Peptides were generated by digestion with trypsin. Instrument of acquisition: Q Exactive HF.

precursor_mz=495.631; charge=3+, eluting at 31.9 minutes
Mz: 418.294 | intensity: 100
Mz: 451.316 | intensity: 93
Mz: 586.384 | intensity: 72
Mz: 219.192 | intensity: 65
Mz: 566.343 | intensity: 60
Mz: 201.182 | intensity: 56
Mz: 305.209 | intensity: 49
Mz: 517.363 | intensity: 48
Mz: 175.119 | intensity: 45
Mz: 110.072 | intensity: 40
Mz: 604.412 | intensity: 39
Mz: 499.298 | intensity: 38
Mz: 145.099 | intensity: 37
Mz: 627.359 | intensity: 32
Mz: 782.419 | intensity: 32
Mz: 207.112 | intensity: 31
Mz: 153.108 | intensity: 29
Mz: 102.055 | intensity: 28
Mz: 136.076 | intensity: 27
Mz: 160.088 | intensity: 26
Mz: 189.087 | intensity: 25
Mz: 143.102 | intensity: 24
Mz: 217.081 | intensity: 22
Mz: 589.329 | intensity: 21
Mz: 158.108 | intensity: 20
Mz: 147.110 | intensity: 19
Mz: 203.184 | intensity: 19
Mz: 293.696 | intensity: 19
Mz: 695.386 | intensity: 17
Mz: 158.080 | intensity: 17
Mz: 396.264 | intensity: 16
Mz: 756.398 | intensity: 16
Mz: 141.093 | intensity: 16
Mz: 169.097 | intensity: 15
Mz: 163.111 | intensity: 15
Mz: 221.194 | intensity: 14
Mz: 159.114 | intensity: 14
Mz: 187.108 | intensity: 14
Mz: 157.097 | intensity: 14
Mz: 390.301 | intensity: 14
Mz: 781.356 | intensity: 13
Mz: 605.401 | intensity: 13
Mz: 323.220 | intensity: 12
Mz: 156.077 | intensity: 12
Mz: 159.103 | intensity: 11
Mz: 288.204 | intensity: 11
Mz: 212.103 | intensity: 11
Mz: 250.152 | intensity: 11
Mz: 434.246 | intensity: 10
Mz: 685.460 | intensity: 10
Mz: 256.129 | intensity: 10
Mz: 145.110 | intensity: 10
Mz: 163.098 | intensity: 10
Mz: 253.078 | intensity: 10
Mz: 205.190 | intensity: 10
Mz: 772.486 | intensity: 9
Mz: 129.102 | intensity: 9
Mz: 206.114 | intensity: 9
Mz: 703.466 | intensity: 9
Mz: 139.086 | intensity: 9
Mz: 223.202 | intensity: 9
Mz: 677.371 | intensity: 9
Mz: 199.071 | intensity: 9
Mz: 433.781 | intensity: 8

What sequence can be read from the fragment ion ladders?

Precursor m/z = 495.631, charge = 3+, neutral mass = 1483.871 Da.

y series | from C-terminus | start H2O + H+ (19.018):
y1 451.316: +432.298 = K(+304.21)
y2 566.343: +115.027 = D
y3 695.386: +129.043 = E
y4 782.419: +87.033 = S
Last y ion to whole peptide (MH+): 702.46 = an open gap

b ladder from the N-terminus, baseline proton = 1.007:
b1 418.294: +417.287 = L/I with the terminal +304.21
b2 517.363: +99.069 = V
b4 703.466: +186.103 = a gap (could be S + V, in either order)

Sequence with mass gaps: (itraq8)-LV(186.103 Da)SEDK(itraq8). L stands for leucine or isoleucine, which have the same mass.

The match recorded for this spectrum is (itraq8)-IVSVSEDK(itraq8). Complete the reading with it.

- SV: calculated 186.100, observed 186.103
Total: 1483.871 Da calculated, 1483.871 Da from the precursor.

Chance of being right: 0.99
Peak annotations: 418.294 = b1 | 451.316 = y1 | 586.384 = b3-H2O | 566.343 = y2 | 305.209 = intact tag | 517.363 = b2 | 782.419 = y4 | 102.055 = imm. E | 695.386 = y3 | 390.301 = a1 | 685.460 = b4-H2O | 772.486 = b5-H2O | 703.466 = b4 | 677.371 = y3-H2O